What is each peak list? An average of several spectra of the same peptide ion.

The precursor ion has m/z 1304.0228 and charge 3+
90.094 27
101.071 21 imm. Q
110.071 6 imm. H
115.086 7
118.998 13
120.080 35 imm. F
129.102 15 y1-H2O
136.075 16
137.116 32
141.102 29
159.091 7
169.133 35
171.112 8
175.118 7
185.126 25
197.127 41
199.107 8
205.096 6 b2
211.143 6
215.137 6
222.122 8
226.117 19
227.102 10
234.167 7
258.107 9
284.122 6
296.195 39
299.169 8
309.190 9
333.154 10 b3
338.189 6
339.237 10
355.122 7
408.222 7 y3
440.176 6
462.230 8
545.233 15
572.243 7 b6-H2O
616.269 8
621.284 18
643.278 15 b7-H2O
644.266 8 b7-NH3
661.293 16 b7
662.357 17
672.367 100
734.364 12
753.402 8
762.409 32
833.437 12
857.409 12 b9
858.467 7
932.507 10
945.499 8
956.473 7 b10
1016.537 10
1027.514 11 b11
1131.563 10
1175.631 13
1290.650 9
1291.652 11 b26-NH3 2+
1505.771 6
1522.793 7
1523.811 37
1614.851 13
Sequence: FGQGEAAPVVAPAPAPAPEVQTKHFTLKSDVLFTFNK
Assignment confidence: 60%
Also possible: none in contention

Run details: Taxonomy: Escherichia coli. Frag. method: HCD.